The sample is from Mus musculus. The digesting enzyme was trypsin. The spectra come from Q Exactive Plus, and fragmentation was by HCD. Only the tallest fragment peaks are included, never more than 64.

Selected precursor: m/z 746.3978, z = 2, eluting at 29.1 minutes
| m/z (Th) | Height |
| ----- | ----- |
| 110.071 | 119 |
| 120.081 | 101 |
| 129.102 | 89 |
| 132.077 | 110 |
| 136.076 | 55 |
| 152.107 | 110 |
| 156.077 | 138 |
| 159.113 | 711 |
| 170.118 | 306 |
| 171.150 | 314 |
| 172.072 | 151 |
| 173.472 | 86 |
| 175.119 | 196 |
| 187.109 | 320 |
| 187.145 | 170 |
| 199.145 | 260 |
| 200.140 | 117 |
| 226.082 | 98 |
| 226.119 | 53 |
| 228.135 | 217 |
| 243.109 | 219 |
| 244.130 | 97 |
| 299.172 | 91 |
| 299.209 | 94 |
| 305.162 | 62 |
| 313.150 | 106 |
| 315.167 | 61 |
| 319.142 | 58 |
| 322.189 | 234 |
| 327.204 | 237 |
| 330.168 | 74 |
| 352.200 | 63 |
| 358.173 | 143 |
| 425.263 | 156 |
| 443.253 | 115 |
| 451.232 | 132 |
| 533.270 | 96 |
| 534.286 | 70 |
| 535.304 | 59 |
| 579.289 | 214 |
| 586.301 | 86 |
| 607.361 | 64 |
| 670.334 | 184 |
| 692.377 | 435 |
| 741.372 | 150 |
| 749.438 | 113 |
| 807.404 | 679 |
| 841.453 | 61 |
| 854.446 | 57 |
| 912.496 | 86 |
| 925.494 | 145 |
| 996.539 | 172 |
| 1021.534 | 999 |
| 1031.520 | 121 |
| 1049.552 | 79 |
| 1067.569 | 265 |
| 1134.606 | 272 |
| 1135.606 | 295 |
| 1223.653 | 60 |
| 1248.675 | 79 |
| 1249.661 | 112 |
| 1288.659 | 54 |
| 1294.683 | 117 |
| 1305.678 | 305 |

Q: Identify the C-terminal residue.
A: It is arginine (R).

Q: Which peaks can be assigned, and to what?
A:
ion	m/z
y1 +R	175.119
y2 +F	322.189
y3 +E	451.232
y4 +Q	579.289
y5 +I	692.377
y6 +D	807.404
y7 +K(+86.04)	1021.534
y8 +I	1134.606
y9 +N	1248.675
y10 +G	1305.678
b2 +SV	187.109
b3 +G	244.130
b4 +N	358.173
y2-17	305.162
y10-17	1288.659
b3-18	226.119
a2	159.113
int. GN	172.072
int. NI-28	200.140
int. NI	228.135
int. K(+86.04)D	330.168
int. IK(+86.04)D	443.253
imm(F)	120.081
y8 isotope	1135.606

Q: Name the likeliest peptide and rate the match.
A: SVGNIK(+86.04)DIQEFR
Probability: 90%
Next best: none

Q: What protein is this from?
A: Glutamate receptor 3 (Gria3, Q9Z2W9), residues 186 to 197.

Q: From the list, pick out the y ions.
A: y1, y2, y3, y4, y5, y6, y7, y8, y9 and y10.